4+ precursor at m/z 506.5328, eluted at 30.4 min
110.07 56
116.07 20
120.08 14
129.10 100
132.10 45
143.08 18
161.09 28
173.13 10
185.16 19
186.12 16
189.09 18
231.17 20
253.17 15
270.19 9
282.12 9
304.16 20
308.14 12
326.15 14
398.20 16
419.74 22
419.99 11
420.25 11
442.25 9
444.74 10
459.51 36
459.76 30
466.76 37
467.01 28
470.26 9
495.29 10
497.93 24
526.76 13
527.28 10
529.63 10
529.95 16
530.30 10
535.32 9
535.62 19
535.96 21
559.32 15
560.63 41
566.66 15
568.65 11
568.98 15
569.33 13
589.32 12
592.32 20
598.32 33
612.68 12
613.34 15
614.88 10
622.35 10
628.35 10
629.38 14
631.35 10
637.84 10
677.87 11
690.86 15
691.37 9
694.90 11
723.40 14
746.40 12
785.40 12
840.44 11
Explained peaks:
- y1, 132.10
- y2, 231.17
- y12 2+, 614.88
- y16 3+, 566.66
- y17 4+, 459.51
- b2, 189.09
- b3, 326.15
- b7 2+, 398.20
- b10 2+, 526.76
- b13 2+, 690.86
- b16 2+, 840.44
- b16 3+, 560.63
- b17 3+, 598.32
- b18 3+, 631.35
- b3-H2O, 308.14
- a2, 161.09
- imm(H), 110.07
- imm(F), 120.08
- y17 4+ isotope, 459.76
Peptide matches:
1. STHGKFHGTVKAENGKLVI, probability 0.90
Modifications: none | Error: +0.5 ppm | Share of listed intensity explained: 37% | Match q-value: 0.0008 | Protein: Glyceraldehyde-3-phosphate dehydrogenase (GAPDH, P04406) | Position in protein: 51-69 | Protein's organism: Homo sapiens | Residues whose order the peaks leave open: S1-T2, G4-H7, G8-V10, K11-E13, N14-K16

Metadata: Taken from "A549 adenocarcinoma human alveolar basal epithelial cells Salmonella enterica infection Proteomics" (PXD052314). Organisms in this study: Escherichia coli and Homo sapiens. Conditions of this sample: strain: A549; material: cells. Prep note: protease digestion skipped. Run on Orbitrap Exploris 480, fragmented with HCD.